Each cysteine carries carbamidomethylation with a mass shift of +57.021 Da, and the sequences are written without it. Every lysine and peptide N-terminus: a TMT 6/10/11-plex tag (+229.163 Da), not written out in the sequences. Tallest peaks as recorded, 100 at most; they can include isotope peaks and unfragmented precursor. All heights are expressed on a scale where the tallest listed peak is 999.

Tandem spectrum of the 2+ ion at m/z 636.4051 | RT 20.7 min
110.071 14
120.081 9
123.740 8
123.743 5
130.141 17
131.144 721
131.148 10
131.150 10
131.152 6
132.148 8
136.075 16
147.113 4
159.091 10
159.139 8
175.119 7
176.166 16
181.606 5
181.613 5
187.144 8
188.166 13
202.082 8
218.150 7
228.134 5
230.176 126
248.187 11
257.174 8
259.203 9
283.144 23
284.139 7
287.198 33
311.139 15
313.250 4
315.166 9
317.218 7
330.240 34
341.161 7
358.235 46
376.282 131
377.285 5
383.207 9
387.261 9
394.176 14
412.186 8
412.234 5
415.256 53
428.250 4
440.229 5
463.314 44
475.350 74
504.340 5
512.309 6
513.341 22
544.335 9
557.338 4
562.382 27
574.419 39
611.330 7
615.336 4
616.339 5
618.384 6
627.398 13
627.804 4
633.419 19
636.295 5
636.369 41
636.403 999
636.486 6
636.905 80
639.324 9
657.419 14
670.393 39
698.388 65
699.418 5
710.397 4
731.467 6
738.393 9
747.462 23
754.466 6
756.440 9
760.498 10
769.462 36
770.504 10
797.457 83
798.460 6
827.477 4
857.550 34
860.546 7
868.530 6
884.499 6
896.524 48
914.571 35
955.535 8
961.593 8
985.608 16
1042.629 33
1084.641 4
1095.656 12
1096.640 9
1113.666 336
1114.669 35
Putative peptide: GAGPWVVK 99%
Modified residues: only the fixed ones | Calculated monoisotopic mass: 1270.7803 Da | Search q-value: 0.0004 | Source protein: Succinate--CoA ligase [ADP-forming] subunit beta (sucC, P0A838)
Matched peaks:
p^2 636.40
reporter ion 131.14
y1 376.28
b6 797.46
p^2 isotope 636.91
y2 475.35
b5 698.39
b3 415.26
b7 896.52
b2 358.24
y3 574.42
a5 670.39
a6 769.46
y6 914.57
y5 857.55
a2 330.24
b1 287.20
reporter ion 130.14
y7 985.61
p-H2O^2 627.40
reporter ion 131.15
imm. W 159.09
reporter ion 131.15
y4 760.50
a3 387.26
a1 259.20
int. GPW 341.16
b6 isotope 798.46
a7 868.53
b4 512.31
reporter ion 131.15
y1 isotope 377.29

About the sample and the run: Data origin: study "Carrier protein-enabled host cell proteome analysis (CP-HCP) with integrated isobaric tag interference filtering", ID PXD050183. Sample source (organism): Escherichia coli. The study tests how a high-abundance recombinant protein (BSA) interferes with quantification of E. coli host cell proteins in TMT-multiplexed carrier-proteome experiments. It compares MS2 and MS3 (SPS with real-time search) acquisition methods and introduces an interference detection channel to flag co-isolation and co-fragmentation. Recorded for this sample: strain: DH5-alpha; material: cell lysate digest; medium: LB broth. The peptides come from proteins digested with trypsin. Note that the data were acquired on Orbitrap Fusion with HCD fragmentation.